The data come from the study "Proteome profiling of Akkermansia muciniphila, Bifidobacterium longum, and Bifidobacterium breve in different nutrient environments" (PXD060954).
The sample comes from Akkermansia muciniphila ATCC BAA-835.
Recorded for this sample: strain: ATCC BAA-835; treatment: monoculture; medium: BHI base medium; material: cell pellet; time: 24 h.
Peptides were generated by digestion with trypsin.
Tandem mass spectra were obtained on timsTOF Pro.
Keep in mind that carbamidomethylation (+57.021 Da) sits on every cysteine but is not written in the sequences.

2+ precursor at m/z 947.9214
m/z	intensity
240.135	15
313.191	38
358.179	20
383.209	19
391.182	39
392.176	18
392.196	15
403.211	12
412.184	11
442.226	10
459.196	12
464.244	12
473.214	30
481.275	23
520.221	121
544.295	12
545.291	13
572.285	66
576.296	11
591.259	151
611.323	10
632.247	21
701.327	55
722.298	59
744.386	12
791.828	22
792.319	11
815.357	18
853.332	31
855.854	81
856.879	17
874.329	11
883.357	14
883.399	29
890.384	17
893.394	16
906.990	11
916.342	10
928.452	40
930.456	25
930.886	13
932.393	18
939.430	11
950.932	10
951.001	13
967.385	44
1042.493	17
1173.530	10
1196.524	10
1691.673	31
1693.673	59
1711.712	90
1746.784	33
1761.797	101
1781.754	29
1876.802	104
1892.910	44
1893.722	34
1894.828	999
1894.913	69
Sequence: LAQCVENLNMMAEKED (very strong)
Mods: only the fixed ones
Calculated monoisotopic mass: 1893.8271 Da
Intensity explained: 69%
Backbone bonds with an ion: 14 of 15
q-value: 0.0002
From protein: Nucleotidyltransferase substrate binding protein, HI0074 family (Amuc_1690, B2UM64)
Taxon: Akkermansia muciniphila
Termini: one end was not made by the enzyme
Ion assignments:
240.135	15	?
313.191	38	b3+
358.179	20	?
383.209	19	?
391.182	39	y3+
392.176	18	?
392.196	15	?
403.211	12	?
412.184	11	?
442.226	10	?
459.196	12	?
464.244	12	?
473.214	30	b4+
481.275	23	?
520.221	121	y4+
544.295	12	?
545.291	13	?
572.285	66	b5+
576.296	11	?
591.259	151	y5+
611.323	10	?
632.247	21	?
701.327	55	b6+
722.298	59	y6+
744.386	12	?
791.828	22	y13++
792.319	11	?
815.357	18	b7+
853.332	31	y7+
855.854	81	y14++
856.879	17	?
874.329	11	?
883.357	14	?
883.399	29	?
890.384	17	?
893.394	16	?
906.990	11	?
916.342	10	?
928.452	40	b8+
930.456	25	?
930.886	13	?
932.393	18	?
939.430	11	?
950.932	10	?
951.001	13	?
967.385	44	y8+
1042.493	17	b9+
1173.530	10	b10+
1196.524	10	?
1691.673	31	?
1693.673	59	y14-NH3+
1711.712	90	?
1746.784	33	?
1761.797	101	b15+
1781.754	29	y15+
1876.802	104	?
1892.910	44	?
1893.722	34	?
1894.828	999	parent+
1894.913	69	?